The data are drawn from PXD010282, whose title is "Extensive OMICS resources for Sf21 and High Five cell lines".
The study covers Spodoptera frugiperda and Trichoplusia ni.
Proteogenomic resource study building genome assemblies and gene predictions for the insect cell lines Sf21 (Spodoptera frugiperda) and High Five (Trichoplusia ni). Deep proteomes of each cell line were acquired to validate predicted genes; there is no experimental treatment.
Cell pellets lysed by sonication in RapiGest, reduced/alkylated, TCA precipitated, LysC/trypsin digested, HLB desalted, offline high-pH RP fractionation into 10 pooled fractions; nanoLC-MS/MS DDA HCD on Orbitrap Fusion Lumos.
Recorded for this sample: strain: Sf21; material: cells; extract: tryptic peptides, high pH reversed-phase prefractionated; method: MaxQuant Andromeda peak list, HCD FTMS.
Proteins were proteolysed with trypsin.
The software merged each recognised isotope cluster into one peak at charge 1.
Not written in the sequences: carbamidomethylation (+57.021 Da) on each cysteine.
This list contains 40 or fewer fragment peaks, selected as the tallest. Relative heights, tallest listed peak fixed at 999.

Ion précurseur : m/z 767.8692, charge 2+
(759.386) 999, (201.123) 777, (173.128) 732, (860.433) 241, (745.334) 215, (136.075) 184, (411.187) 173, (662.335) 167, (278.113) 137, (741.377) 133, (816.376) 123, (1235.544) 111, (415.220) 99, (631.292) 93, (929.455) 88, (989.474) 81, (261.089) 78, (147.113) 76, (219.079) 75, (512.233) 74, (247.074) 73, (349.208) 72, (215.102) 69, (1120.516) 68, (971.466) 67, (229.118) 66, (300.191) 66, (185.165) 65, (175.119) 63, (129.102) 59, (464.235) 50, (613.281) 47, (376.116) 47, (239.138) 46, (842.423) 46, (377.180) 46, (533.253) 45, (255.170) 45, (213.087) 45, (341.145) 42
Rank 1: SLVDMETPPTDTTK (confidence 99%)
PTMs: none
Elemental formula: C64H107N15O26S
Calculated mass: 1533.7232 Da
Error: +0.4 ppm
Bond coverage: 10 of 13
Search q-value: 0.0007
Measured neutral mass: 1533.724 Da
Order not fixed by the main ion series: S1-L2, P9-T10
Explained peaks:
129.102  y1-18
147.113  y1
173.128  a2
201.123  b2
215.102  internal VD
219.079  internal DM-28
247.074  internal DM
261.089  internal ME
300.191  b3
349.208  y3
376.116  internal DME
411.187  internal PPTD
415.220  b4
464.235  y4
512.233  internal PPTDT
613.281  internal PPTDTT
662.335  y6
741.377  y7-18
759.386  y7
842.423  y8-18
860.433  y8
971.466  y9-18
989.474  y9
1120.516  y10
1235.544  y11